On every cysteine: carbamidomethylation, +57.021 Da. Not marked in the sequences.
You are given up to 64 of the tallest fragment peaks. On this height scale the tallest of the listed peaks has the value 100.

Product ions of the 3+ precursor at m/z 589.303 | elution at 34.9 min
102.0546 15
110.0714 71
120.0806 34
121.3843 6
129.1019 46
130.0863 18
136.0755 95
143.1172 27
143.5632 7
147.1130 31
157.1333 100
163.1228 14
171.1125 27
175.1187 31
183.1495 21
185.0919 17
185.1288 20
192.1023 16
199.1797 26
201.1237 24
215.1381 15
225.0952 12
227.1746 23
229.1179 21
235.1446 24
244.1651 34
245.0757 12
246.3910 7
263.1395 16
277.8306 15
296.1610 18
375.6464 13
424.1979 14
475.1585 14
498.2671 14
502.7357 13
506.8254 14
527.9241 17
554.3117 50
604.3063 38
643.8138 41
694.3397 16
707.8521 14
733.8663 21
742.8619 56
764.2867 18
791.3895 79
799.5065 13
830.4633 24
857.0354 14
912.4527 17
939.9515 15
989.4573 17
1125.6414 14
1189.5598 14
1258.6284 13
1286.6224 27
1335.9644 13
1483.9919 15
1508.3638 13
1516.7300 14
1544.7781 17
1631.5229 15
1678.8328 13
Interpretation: ALPDEDPPTPSIASLSR
Confidence: strong, 90%
Modified residues: none | Chemical formula: C76H124N20O28 | Bonds covered: 5 of 16 | Observed mass: 1764.887 Da | Order not shown by the fragments: A1-L2, D4-D6, P7-T9, P10-S16
Matched peaks: [(102.0546, "imm(E)"), (157.1333, "a2+"), (175.1187, "y1+"), (185.1288, "b2+"), (296.1610, "int. PPT"), (554.3117, "y11-H2O++"), (733.8663, "y14-H2O++"), (742.8619, "y14++"), (791.3895, "y15++"), (830.4633, "y8+"), (1125.6414, "y11+"), (1286.6224, "b13-H2O+")]

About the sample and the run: Fragmentation type: HCD. Source: synthetic peptides.